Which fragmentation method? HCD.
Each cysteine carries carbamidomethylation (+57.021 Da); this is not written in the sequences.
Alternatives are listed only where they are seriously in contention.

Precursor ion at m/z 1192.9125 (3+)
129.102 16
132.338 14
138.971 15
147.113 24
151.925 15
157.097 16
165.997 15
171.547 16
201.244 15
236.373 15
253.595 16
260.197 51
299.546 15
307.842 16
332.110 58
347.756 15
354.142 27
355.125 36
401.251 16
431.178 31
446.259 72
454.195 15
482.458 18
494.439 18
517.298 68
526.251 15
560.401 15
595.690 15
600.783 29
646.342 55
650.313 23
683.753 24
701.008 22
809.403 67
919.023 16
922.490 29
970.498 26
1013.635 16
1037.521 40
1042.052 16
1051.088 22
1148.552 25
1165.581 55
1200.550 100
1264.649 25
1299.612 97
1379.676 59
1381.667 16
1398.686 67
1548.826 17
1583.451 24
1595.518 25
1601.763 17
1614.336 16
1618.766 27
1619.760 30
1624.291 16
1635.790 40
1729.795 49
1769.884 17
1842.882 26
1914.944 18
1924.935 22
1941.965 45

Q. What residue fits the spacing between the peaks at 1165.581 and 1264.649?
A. The gap equals 99.068 and corresponds to valine (V), which has a residue mass of 99.068.

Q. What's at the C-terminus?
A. K, that is, lysine.

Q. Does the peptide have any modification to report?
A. Yes. To report: carbamylation on the N-terminus.

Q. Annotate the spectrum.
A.
- y1, 147.113
- y2, 260.197
- y4, 446.259
- y5, 517.298
- y6, 646.342
- y7, 809.403
- y8, 922.490
- y9, 1037.521
- y10, 1165.581
- y11, 1264.649
- y12, 1379.676
- y14, 1635.790
- b1, 157.097
- b8, 970.498
- b10, 1200.550
- b10²⁺, 600.783
- b11, 1299.612
- b11²⁺, 650.313
- b12, 1398.686
- b15, 1729.795
- b16, 1842.882
- b17, 1941.965
- y10-NH3, 1148.552
- y14-NH3, 1618.766
- b12-NH3, 1381.667
- b17-NH3, 1924.935
- a1, 129.102
- internal SED, 332.110
- internal VSED, 431.178
- y14-NH3 iso1, 1619.760

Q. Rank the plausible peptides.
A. (+43.01)-LLQGTREEDDVVSEDLVQQDVQDLYEAGELK, firm

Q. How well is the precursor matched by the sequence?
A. Since the calculated m/z is 1192.9111, the error works out to +1.2 ppm.

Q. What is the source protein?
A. Annexin A6 (ANXA6, P08133), residues 161 to 191.

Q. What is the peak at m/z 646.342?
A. m/z 646.342 is y6: the last 6 residues (EAGELK), charge 1+.

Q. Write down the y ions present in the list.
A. y1, y2, y4, y5, y6, y7, y8, y9, y10, y11, y12 and y14.